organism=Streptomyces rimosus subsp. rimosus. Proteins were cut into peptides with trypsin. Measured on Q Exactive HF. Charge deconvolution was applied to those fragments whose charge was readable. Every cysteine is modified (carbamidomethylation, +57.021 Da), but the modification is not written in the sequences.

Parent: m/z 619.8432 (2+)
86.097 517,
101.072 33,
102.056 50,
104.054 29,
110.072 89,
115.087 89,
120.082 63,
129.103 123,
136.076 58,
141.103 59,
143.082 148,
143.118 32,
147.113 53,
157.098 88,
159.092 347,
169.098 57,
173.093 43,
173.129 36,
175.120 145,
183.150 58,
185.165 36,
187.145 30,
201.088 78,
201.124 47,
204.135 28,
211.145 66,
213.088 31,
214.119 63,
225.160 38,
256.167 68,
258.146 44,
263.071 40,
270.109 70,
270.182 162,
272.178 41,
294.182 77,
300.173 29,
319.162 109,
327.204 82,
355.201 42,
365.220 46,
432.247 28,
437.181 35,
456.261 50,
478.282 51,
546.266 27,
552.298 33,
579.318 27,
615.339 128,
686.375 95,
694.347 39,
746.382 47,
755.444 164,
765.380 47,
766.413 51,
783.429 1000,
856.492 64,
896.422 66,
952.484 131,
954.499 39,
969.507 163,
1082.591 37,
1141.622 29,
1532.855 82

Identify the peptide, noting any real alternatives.
GVLWPAHFVGR - very strong, 99%

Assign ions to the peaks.
imm. L/I 86.097; imm. H 110.072; imm. F 120.082; a2 129.103; internal PA-CO 141.103; b2 157.098; imm. W 159.092; internal PA 169.098; y1 175.120; b3 270.182; internal LW-CO 272.178; internal LW 300.173; b4 456.261; y4 478.282; internal PAHFV 552.298; y5 615.339; y6 686.375; y7 783.429; y8-NH3 952.484; y8 969.507; y9 1082.591

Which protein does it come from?
Kynurenine formamidase (kynB, A0ABY3YT93), residues 200 to 210.

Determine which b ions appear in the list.
b2, b3 and b4.

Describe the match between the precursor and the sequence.
The calculated m/z equals 619.8433; accordingly, the error equals -0.1 ppm.